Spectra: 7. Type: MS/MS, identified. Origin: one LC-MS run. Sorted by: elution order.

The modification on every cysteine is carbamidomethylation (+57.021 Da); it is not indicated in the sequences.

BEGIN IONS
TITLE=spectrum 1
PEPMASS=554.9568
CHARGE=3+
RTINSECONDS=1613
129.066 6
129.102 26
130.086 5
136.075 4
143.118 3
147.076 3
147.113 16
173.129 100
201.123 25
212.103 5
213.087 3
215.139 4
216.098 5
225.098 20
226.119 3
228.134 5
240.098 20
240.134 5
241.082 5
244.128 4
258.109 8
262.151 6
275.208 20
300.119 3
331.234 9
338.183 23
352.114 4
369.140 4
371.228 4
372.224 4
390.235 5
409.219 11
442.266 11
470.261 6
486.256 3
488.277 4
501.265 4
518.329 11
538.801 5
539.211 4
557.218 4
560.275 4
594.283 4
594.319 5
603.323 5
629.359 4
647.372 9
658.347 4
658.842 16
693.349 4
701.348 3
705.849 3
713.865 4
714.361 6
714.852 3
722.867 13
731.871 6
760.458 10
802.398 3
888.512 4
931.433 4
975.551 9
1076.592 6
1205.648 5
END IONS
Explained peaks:
* 147.11 = y1 +K
* 275.21 = y2 +K
* 390.24 = y3 +D
* 518.33 = y4 +K
* 647.37 = y5 +E
* 760.46 = y6 +L
* 888.51 = y7 +Q
* 975.55 = y8 +S
* 488.28 = y8++
* 1076.59 = y9 +T
* 538.80 = y9++
* 1205.65 = y10 +E
* 603.32 = y10++
* 731.87 = y12++ +EQ
* 201.12 = b2 +SL
* 129.10 = y1-H2O
* 130.09 = y1-NH3
* 372.22 = y3-H2O
* 629.36 = y5-H2O
* 594.32 = y10-H2O++
* 658.35 = y11-H2O++
* 658.84 = y11-NH3++
* 722.87 = y12-H2O++
* 173.13 = a2
* 216.10 = internal SQ
* 240.10 = internal EQ-H2O
* 244.13 = internal KD
* 258.11 = internal EQ
* 371.23 = internal LEK
* 486.26 = internal LEKD
* 501.27 = internal EKDK
Proposed sequence: SLEQETSQLEKDKK - confident, 99%
Calculated mass: 1661.8472 Da | Share of listed intensity explained: 66% | Backbone bonds with an ion: 11 of 13 | Source protein: Girdin (CCDC88A, Q3V6T2) | Neutral mass: 1661.849 Da | Order not fixed by the main ion series: S1-L2, E3-Q4

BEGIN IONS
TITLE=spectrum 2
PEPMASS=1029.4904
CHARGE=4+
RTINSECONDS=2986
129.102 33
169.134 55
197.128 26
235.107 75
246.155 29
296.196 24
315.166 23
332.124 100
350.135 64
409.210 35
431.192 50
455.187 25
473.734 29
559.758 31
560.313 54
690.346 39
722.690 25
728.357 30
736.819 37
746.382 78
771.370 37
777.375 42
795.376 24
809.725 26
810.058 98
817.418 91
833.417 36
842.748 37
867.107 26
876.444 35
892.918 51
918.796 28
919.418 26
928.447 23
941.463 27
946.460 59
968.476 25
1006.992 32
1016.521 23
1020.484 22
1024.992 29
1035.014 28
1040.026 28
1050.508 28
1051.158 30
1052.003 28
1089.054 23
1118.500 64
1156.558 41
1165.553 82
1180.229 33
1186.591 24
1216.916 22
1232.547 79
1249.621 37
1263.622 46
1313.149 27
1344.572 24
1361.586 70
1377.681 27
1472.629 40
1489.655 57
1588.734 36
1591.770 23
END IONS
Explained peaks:
* 560.31 = y5
* 746.38 = y7 +GE
* 817.42 = y8 +A
* 409.21 = y8++
* 946.46 = y9 +E
* 473.73 = y9++
* 1118.50 = y11 +GD
* 559.76 = y11++
* 1232.55 = y12 +N
* 1361.59 = y13 +E
* 1489.66 = y14 +Q
* 1588.73 = y15 +V
* 892.92 = y17++ +PV
* 350.14 = b3 +DFS
* 690.35 = b6 +VQI
* 1591.77 = b13
* 1006.99 = b17++
* 1050.51 = b18++ +S
* 1165.55 = b20++ +TE
* 777.38 = b20+++
* 809.73 = b21+++ +P
* 1263.62 = b22++ +V
* 842.75 = b22+++
* 1313.15 = b23++ +V
* 129.10 = y1-H2O
* 728.36 = y7-H2O
* 928.45 = y9-H2O
* 1344.57 = y13-NH3
* 1472.63 = y14-NH3
* 736.82 = y14-NH3++
* 332.12 = b3-H2O
* 431.19 = b4-H2O
* 1156.56 = b20-H2O++
* 235.11 = a2
* 1024.99 = p-NH3++++
* 169.13 = internal PV-CO
* 197.13 = internal PV
* 296.20 = internal PVV
* 315.17 = internal SVQ
* 455.19 = internal HSTE
* 810.06 = b21+++ isotope
Proposed sequence: DFSVQIKFPDREENAVHSTEPVVQENGDEAGEGREAK as its M+1 isotope - probable, 90%
Calculated mass: 4112.9312 Da | Share of listed intensity explained: 75% | Backbone bonds with an ion: 16 of 36 | Source protein: Vigilin (HDLBP, Q00341) | Neutral mass: 4113.932 Da (M+1 peak) | Order not fixed by the main ion series: D1-S3, V4-I6, K7-E13, N14-H17, T19-E20, G27-D28, G31-E32, G33-K37

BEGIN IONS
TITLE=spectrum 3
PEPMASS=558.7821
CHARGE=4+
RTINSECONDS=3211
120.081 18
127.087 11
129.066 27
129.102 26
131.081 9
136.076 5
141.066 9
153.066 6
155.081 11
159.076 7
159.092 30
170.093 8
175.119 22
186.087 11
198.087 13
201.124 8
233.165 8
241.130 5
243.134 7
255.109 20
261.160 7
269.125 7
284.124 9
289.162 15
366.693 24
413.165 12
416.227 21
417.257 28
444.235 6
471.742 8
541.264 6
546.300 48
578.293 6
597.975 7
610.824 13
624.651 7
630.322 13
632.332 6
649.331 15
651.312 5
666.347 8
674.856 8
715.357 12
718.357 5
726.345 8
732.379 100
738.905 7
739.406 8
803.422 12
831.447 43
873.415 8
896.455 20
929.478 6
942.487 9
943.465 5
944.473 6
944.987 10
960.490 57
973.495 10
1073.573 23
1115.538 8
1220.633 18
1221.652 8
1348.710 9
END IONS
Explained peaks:
* 175.12 = y1 +R
* 289.16 = y2 +N
* 417.26 = y3 +K
* 546.30 = y4 +E
* 732.38 = y5 +W
* 366.69 = y5++
* 831.45 = y6 +V
* 416.23 = y6++
* 960.49 = y7 +E
* 1073.57 = y8 +L
* 1220.63 = y9 +F
* 610.82 = y9++
* 1348.71 = y10 +Q
* 674.86 = y10++
* 738.91 = y11++ +K
* 803.42 = y12++ +E
* 896.46 = y14++ +GE
* 597.98 = y14+++
* 944.99 = y15++ +P
* 630.32 = y15+++
* 973.50 = y16++ +G
* 649.33 = y16+++
* 129.07 = b2 +AG
* 186.09 = b3 +G
* 715.36 = y5-NH3
* 942.49 = y7-H2O
* 943.47 = y7-NH3
* 471.74 = y7-H2O++
* 666.35 = y10-NH3++
* 269.13 = b4-H2O
* 127.09 = internal GP-CO
* 131.08 = internal GT-CO
* 141.07 = internal GT-H2O
* 155.08 = internal GP
* 159.08 = internal GT
* 233.17 = internal FL-CO
* 243.13 = internal LE
* 261.16 = internal FL
* 284.12 = internal PGE
* 413.17 = internal PGEE
* 541.26 = internal PGEEK
* 120.08 = immonium F
* 159.09 = immonium W
* 739.41 = y11++ isotope
* 944.47 = y7-NH3 isotope
Proposed sequence: AGGTGPGEEKQFLEVWEKNR - confident, 99%
Calculated mass: 2231.0971 Da | Share of listed intensity explained: 82% | Backbone bonds with an ion: 17 of 19 | Source protein: Acylamino-acid-releasing enzyme (APEH, P13798) | Neutral mass: 2231.099 Da | Order not fixed by the main ion series: A1-G2, G7-E8

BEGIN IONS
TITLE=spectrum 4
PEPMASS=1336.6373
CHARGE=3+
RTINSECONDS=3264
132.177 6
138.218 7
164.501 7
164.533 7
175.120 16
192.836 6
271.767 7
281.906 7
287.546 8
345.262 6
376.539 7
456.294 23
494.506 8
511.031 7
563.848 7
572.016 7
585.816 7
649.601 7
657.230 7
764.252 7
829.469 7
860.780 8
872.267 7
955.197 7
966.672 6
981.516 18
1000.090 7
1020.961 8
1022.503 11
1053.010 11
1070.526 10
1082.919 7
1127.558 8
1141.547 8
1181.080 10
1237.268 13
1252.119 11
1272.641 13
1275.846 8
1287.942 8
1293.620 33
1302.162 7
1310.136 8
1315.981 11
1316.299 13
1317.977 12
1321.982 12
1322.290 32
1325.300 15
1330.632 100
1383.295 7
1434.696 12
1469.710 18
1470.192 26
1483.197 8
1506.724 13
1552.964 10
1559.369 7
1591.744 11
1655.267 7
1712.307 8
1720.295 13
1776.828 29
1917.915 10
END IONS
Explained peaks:
* 175.12 = y1 +R
* 456.29 = y4 +PIA
* 981.52 = y9
* 1141.55 = y10 +C
* 1506.72 = y13 +TTY
* 1181.08 = y21++
* 1310.14 = y24++ +NGS
* 1469.71 = y27++ +GVY
* 1720.30 = y31++
* 1070.53 = b9
* 1127.56 = b10 +G
* 1302.16 = b24++
* 1655.27 = b30++
* 1712.31 = b31++ +N
* 1776.83 = b32++ +E
* 1022.50 = y18-NH3++
* 1293.62 = b24-NH3++
* 1330.63 = p-H2O+++
Proposed sequence: ELGLREENEGVYNGSWGGRGEVITTYCPANNEPIAR - probable, 90%
Calculated mass: 4006.8868 Da | Share of listed intensity explained: 44% | Backbone bonds with an ion: 13 of 35 | Source protein: Alpha-aminoadipic semialdehyde dehydrogenase (ALDH7A1, P49419) | Neutral mass: 4006.890 Da | Order not fixed by the main ion series: E1-R5, E6-E9, V11-Y12, N13-S15, W16-I23, T25-Y26, P28-N30, P33-A35

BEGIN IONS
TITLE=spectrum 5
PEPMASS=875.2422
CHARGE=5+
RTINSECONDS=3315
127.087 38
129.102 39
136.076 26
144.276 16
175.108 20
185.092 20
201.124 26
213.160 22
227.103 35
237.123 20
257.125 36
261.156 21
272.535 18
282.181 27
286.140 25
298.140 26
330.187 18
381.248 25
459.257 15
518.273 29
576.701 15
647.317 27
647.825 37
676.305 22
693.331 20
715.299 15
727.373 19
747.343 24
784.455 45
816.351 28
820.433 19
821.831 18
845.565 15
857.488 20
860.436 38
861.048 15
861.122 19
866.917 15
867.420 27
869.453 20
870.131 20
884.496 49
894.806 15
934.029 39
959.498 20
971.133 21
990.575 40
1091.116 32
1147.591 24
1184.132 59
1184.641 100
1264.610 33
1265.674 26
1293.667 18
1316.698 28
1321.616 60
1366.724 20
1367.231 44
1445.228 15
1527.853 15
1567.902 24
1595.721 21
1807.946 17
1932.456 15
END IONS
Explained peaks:
* 518.27 = y4
* 1567.90 = y13
* 784.46 = y13++
* 884.50 = y15++ +AE
* 934.03 = y16++ +V
* 990.58 = y17++ +L
* 1091.12 = y19++ +SN
* 1184.13 = y21++ +GE
* 1265.67 = y22++ +Y
* 1366.72 = y24++ +TT
* 715.30 = b7
* 816.35 = b8 +T
* 129.10 = y1-H2O
* 201.12 = y2-NH3
* 257.13 = internal AQG
* 286.14 = internal GLD
* 298.14 = internal PEA
* 136.08 = immonium Y
* 1184.64 = y21++ isotope
* 1367.23 = y24++ isotope
Proposed sequence: TAQQNGDTPEAQGLDITTYGESNLVAEPQKVNKIEIHYAK as its M+1 isotope - probable, 90%
Calculated mass: 4370.1666 Da | Share of listed intensity explained: 42% | Backbone bonds with an ion: 11 of 39 | Source protein: Condensin complex subunit 2 (NCAPH, Q15003) | Neutral mass: 4371.175 Da (M+1 peak) | Order not fixed by the main ion series: T1-D7, P9-I16, G20-E21, S22-N23, A26-E27, P28-I36, H37-K40

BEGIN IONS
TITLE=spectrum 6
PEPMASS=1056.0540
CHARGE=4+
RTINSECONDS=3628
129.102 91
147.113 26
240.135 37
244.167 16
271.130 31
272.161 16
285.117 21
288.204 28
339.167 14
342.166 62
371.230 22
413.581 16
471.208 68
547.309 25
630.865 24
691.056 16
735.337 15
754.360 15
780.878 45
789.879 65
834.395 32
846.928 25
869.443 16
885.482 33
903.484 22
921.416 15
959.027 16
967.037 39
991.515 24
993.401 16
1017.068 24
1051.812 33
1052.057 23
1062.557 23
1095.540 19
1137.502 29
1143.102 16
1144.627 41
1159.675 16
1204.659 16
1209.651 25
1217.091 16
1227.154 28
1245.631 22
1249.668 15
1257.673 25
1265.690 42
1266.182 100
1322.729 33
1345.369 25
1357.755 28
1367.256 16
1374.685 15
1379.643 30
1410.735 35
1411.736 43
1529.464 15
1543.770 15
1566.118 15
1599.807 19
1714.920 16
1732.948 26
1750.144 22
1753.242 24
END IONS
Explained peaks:
* 147.11 = y1 +K
* 547.31 = y5
* 903.48 = y8 +EQV
* 1159.68 = y10 +KK
* 630.87 = y11++ +T
* 1732.95 = y15
* 967.04 = y17++ +LS
* 1144.63 = y20++ +QQV
* 1265.69 = y22++ +LE
* 1357.76 = y24++ +AI
* 834.40 = b8
* 921.42 = b9 +S
* 1137.50 = b11 +TD
* 1379.64 = b13 +IE
* 754.36 = b14++ +K
* 789.88 = b15++ +A
* 1095.54 = b20++
* 129.10 = y1-H2O
* 885.48 = y8-H2O
* 1714.92 = y15-H2O
* 780.88 = b15-H2O++
* 1051.81 = p-NH3++++
* 371.23 = internal IEK
* 1052.06 = p-NH3++++ isotope
* 1266.18 = y22++ isotope
Proposed sequence: ATSSETKESTDIEKAILEQQVLSEELTTKKEQVSEAIK - probable, 90%
Calculated mass: 4220.1799 Da | Share of listed intensity explained: 48% | Backbone bonds with an ion: 16 of 37 | Source protein: Microtubule-actin cross-linking factor 1, isoforms 1/2/3/4/5 (MACF1, Q9UPN3) | Neutral mass: 4220.187 Da | Order not fixed by the main ion series: A1-E8, T10-D11, I12-E13, L17-E18, L22-S23, E24-T27, E31-V33, S34-I37

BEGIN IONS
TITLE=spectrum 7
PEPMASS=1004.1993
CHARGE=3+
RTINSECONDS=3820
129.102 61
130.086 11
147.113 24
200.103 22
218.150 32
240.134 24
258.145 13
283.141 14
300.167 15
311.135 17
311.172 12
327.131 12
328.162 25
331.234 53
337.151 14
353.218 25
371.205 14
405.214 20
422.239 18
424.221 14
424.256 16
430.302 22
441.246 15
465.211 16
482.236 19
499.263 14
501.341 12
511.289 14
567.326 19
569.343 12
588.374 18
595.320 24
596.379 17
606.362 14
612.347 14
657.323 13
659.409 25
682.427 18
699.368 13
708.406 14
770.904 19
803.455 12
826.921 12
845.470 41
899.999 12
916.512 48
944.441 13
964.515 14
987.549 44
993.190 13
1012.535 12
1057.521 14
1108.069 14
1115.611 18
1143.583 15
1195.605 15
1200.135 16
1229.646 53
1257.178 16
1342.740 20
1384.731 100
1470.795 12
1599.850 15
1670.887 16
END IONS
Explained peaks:
* 147.11 = y1 +K
* 218.15 = y2 +A
* 331.23 = y3 +L
* 430.30 = y4 +V
* 501.34 = y5 +A
* 588.37 = y6 +S
* 659.41 = y7 +A
* 845.47 = y9 +GE
* 916.51 = y10 +A
* 987.55 = y11 +A
* 1115.61 = y12 +Q
* 1229.65 = y13 +N
* 1342.74 = y14 +I
* 1470.80 = y15 +Q
* 1599.85 = y16 +E
* 1670.89 = y17 +A
* 900.00 = y18++ +K
* 964.52 = y19++ +E
* 1108.07 = y22++ +SEA
* 1143.58 = y23++ +A
* 1200.14 = y24++ +L
* 300.17 = b2 +[Carbamyl]-KQ
* 371.21 = b3 +A
* 499.26 = b4 +Q
* 612.35 = b5 +I
* 1012.54 = b9
* 770.90 = b14++
* 129.10 = y1-H2O
* 130.09 = y1-NH3
* 283.14 = b2-NH3
* 482.24 = b4-NH3
* 595.32 = b5-NH3
* 708.41 = b6-NH3
* 1195.61 = b11-NH3
* 200.10 = internal QA
* 240.13 = internal EK-H2O
* 258.15 = internal EK
* 328.16 = internal QAQ
* 441.25 = internal QAQI
Proposed sequence: [Carbamyl]-KQAQILASEAEKAEQINQAAGEASAVLAK - probable, 95%
Calculated mass: 3009.5731 Da | Share of listed intensity explained: 65% | Backbone bonds with an ion: 25 of 28 | Source protein: Stomatin-like protein 2, mitochondrial (STOML2, Q9UJZ1) | Neutral mass: 3009.576 Da | Order not fixed by the main ion series: K1-Q2, S8-E9, G21-E22

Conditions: Taxon: Homo sapiens. Sample details: clinical group: histologically normal; time: fetal; material: ovary; extract: basic reversed-phase peptide fractionation; method: basic reversed-phase fractionation, LTQ Orbitrap Elite; fraction: 08. Proteolysis was carried out with trypsin. Method used for fragmentation: HCD.